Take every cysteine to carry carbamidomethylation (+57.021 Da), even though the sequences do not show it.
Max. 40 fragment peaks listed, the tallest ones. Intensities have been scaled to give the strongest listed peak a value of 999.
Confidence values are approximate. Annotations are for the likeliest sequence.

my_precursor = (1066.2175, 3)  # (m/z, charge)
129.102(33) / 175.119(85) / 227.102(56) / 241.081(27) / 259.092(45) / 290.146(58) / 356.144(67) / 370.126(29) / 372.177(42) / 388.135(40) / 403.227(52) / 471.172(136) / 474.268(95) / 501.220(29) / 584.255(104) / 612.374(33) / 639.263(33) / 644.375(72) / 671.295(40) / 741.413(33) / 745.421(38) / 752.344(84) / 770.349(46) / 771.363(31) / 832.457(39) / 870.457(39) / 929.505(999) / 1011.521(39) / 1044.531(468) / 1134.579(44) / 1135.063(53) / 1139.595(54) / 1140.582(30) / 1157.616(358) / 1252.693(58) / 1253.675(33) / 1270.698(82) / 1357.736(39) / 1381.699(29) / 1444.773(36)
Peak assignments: 175.119 [y1], 227.102 [b2], 241.081 [internal-EE-H2O], 259.092 [internal-EE], 290.146 [y2], 356.144 [b3], 370.126 [internal-EEE-H2O], 372.177 [internal-LEE], 388.135 [internal-EEE], 403.227 [y3], 471.172 [b4], 474.268 [y4], 501.220 [internal-LEEE], 584.255 [b5], 644.375 [y6], 671.295 [b6], 745.421 [y7], 752.344 [b7-H2O], 770.349 [b7], 832.457 [y8], 929.505 [y9], 1011.521 [b18-H2O++], 1044.531 [y10], 1134.579 [b20++], 1139.595 [b10], 1140.582 [y11-NH3], 1157.616 [y11], 1252.693 [b11], 1253.675 [y12-NH3], 1270.698 [y12], 1357.736 [y13], 1444.773 [y14]
Top hit: PEEDLSVKQLLEEELSSLLDPSTGLALDR
Conf.: firm, 99%
Other contenders: none found
Calculated mass: 3195.6398 Da; Bonds covered: 21 of 28; From protein: Protocadherin-12 (PCDH12, Q9NPG4); Neutral mass: 3195.631 Da

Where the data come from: The sample is from Homo sapiens. The method of fragmentation was HCD.